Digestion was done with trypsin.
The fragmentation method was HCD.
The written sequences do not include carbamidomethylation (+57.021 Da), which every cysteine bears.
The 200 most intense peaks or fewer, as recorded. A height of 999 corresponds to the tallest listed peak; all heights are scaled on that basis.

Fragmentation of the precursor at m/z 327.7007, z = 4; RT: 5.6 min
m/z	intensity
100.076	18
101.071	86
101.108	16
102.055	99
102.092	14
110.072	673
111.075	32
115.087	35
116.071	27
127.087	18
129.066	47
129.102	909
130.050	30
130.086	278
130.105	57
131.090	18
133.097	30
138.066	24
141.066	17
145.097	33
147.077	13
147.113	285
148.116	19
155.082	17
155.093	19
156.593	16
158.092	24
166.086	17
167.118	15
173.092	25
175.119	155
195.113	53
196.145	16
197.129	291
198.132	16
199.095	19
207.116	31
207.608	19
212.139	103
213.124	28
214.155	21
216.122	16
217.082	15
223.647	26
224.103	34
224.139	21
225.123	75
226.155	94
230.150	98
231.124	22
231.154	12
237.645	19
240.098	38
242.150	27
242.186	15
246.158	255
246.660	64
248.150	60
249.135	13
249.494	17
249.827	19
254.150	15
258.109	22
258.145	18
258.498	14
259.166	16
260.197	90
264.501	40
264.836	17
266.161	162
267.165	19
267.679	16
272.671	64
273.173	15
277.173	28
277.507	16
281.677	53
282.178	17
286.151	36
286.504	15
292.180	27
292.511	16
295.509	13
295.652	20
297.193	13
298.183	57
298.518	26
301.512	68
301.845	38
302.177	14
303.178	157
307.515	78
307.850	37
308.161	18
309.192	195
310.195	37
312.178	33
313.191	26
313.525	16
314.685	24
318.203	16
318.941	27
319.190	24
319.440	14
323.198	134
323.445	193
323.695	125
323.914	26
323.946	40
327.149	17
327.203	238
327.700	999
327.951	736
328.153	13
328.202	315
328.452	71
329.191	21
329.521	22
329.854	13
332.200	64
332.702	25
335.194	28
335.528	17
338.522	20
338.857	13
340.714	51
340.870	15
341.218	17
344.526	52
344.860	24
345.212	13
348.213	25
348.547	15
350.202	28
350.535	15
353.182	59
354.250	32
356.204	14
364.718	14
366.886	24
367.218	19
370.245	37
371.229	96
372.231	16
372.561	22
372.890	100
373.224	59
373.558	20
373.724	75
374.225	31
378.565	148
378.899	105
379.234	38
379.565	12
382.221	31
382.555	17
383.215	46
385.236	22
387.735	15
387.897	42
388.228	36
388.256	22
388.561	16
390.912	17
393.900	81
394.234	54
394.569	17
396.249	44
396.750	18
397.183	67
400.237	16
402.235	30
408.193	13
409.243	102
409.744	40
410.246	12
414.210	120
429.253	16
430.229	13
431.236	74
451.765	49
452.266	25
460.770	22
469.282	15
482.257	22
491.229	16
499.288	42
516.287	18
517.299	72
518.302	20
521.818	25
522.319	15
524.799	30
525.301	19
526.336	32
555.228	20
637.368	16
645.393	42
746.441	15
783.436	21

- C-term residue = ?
  The residue is lysine (K).

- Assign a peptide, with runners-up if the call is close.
  HKPKATKEQLK
Probability: 0.99

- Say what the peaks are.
  101.071 imm Q
101.108 imm K
102.055 imm E
110.072 imm H
111.075 imm H isotope
129.102 y1-H2O
130.086 y1-NH3
130.105 y1-H2O isotope
131.090 y1-NH3 isotope
145.097 int. AT-CO
147.113 y1
148.116 y1 isotope
155.082 int. AT-H2O
173.092 int. AT
212.139 int. TK-H2O
214.155 int. QL-CO
226.155 int. KP
230.150 int. TK
231.154 int. TK isotope
237.645 b4-NH3^2+
240.098 int. EQ-H2O
242.150 int. QL
242.186 y2-H2O
246.158 b4^2+
246.660 b4^2+ isotope
248.150 b2-H2O
249.135 b2-NH3
258.109 int. EQ
258.145 int. KE
260.197 y2
264.501 b7^3+
264.836 b7^3+ isotope
266.161 b2
267.165 b2 isotope
272.671 b5-H2O^2+
273.173 b5-H2O^2+ isotope
281.677 b5^2+
282.178 b5^2+ isotope
297.193 int. PKA
307.515 b8^3+
307.850 b8^3+ isotope
314.685 y5-NH3^2+
323.198 y5^2+
323.445 precursor-NH3^4+
323.695 precursor-NH3^4+ isotope
323.946 precursor-NH3^4+ 2nd isotope
327.700 precursor^4+
327.951 precursor^4+ isotope
328.202 precursor^4+ 2nd isotope
328.452 precursor^4+ 3rd isotope
332.200 b6^2+
332.702 b6^2+ isotope
348.213 y9^3+
348.547 y9^3+ isotope
350.202 b9^3+
350.535 b9^3+ isotope
354.250 int. KPK
364.718 y6-H2O^2+
370.245 y3-H2O
371.229 y3-NH3
372.231 y3-NH3 isotope
373.724 y6^2+
374.225 y6^2+ isotope
387.735 b7-NH3^2+
387.897 b10^3+
388.228 b10^3+ isotope
388.256 y3
388.561 b10^3+ 2nd isotope
390.912 y10^3+
396.249 b7^2+
396.750 b7^2+ isotope
400.237 y7-H2O^2+
409.243 y7^2+
409.744 y7^2+ isotope
410.246 y7^2+ 2nd isotope
430.229 int. ATKE
451.765 b8-H2O^2+
452.266 b8-H2O^2+ isotope
460.770 b8^2+
499.288 y4-H2O
516.287 b9-NH3^2+
517.299 y4
518.302 y4 isotope
521.818 y9^2+
522.319 y9^2+ isotope
524.799 b9^2+
525.301 b9^2+ isotope
526.336 int. PKATK
645.393 y5
746.441 y6

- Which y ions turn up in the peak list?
  y1, y2, y3, y4, y5, y6, y7, y9 and y10.

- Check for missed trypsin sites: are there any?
  After K4 and K7; 2 in total.

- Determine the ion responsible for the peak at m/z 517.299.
  What appears at m/z 517.299 is y4, namely the last 4 residues (EQLK), charge 1+.

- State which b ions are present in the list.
  b2, b4, b5, b6, b7, b8, b9 and b10.